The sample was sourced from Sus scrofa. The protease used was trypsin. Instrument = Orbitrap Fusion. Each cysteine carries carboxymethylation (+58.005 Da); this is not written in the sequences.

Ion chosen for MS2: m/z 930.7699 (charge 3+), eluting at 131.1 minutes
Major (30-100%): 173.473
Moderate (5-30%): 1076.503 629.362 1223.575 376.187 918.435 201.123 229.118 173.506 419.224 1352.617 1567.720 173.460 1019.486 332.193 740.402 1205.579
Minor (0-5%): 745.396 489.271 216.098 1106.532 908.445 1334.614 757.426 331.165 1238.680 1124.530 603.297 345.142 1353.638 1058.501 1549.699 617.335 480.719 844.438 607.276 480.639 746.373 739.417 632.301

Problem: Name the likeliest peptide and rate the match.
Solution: DLFLQGAYDTVSQEFGTCQPLSGQK, probability 99%

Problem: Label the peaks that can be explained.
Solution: y10 = 1076.503 | y6 = 629.362 | b3 = 376.187 | y8 = 918.435 | a2 = 201.123 | b2 = 229.118 | y4 = 419.224 | y12 = 1352.617 | b14 = 1567.720 | y9 = 1019.486 | y3 = 332.193 | b11-18 = 1205.579 | b4 = 489.271 | internal SQ = 216.098 | b8 = 908.445 | y12-18 = 1334.614 | y7 = 757.426 | b10 = 1124.530 | internal SQE = 345.142 | y10-18 = 1058.501 | b5 = 617.335 | y7-18 = 739.417

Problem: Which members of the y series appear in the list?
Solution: y3, y4, y6, y7, y8, y9, y10 and y12.

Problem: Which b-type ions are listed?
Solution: b2, b3, b4, b5, b8, b10 and b14.